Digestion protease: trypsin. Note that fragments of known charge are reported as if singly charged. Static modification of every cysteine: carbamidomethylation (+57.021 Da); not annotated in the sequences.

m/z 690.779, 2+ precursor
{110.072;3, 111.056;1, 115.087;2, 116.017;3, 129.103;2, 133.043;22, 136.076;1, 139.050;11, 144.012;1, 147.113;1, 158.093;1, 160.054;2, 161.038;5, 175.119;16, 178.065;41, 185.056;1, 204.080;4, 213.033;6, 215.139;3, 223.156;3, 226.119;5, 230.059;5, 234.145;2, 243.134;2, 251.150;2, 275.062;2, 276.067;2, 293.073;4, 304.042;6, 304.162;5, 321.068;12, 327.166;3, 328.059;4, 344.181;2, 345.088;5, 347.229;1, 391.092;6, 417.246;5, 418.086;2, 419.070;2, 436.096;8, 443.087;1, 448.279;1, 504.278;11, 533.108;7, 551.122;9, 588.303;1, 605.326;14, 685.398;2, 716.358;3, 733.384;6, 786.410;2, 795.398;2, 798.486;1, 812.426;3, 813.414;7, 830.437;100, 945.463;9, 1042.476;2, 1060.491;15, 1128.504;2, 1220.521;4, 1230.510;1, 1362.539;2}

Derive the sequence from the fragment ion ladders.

The precursor, m/z 690.779 with charge state 2+, has neutral mass 1379.543 Da.

From the C-terminus, the y series, with water plus one proton (19.018) as its origin:
y1 175.119: +156.101 = R
y2 304.162: +129.043 = E
y3 417.246: +113.084 = L/I
y4 504.278: +87.032 = S
y5 605.326: +101.048 = T
y6 733.384: +128.058 = Q
y7 830.437: +97.053 = P
y8 945.463: +115.026 = D
y9 1060.491: +115.028 = D
y10 1220.521: +160.030 = C(+57.02)
From: last y ion; to: whole peptide (MH+); difference: 160.03 = C(+57.02)

b ladder as read from the N-terminus, with a proton (1.007) as the base:
b2 321.068: +320.061 = possibly C(+57.02) + C(+57.02)
b3 436.096: +115.028 = D
b4 551.122: +115.026 = D

Calculated mass 1379.545 Da; matched peptide CCDDPQTSLER. Telling L from I takes more than these masses.

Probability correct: 0.99
Identified fragments:
* 133.043 = a_1
* 158.093 = y_1-NH3
* 175.119 = y_1
* 215.139 = internal LE-CO
* 226.119 = internal PQ
* 243.134 = internal LE
* 276.067 = internal CD
* 293.073 = a_2
* 304.162 = y_2
* 321.068 = b_2
* 327.166 = internal PQT
* 391.092 = internal CDD
* 417.246 = y_3
* 418.086 = b_3-H2O
* 436.096 = b_3
* 504.278 = y_4
* 533.108 = b_4-H2O
* 551.122 = b_4
* 588.303 = y_5-NH3
* 605.326 = y_5
* 716.358 = y_6-NH3
* 733.384 = y_6
* 812.426 = y_7-H2O
* 813.414 = y_7-NH3
* 830.437 = y_7
* 945.463 = y_8
* 1042.476 = y_9-H2O
* 1060.491 = y_9
* 1220.521 = y_10